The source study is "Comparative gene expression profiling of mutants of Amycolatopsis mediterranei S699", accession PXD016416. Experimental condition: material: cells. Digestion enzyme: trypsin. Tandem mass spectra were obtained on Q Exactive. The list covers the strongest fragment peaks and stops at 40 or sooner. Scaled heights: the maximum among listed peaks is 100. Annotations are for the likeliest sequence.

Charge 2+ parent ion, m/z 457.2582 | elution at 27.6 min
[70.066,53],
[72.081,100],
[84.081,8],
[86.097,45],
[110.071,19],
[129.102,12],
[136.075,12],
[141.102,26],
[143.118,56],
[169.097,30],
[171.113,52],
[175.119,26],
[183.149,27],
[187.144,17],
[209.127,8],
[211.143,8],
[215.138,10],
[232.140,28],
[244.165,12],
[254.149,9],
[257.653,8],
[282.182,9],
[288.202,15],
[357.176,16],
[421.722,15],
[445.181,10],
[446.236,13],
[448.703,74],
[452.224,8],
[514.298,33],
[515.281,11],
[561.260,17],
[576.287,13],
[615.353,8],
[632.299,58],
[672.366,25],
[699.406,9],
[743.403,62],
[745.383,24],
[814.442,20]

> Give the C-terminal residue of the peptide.
Arginine (R).

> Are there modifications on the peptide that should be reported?
Negative.

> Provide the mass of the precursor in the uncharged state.
Subtract 1.00728 from the m/z and multiply the result by 2: 912.502 Da.

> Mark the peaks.
y1 +R: 175.119
y2 +L: 288.202
y4 +PE: 514.298
y4^2+: 257.653
y6 +GT: 672.366
y7 +A: 743.403
y8 +A: 814.442
b2 +VA: 171.113
a2: 143.118
imm(P): 70.066
imm(V): 72.081
imm(L/I): 86.097

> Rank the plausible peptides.
1. VAAGTPELR: confident
Further peaks fit a co-eluting peptide: APIADVDGR (2+, m/z 457.24): b2 169.097, y2 232.140, b3 282.182, y4 446.236, y5 561.260, y6 632.299, y7 745.383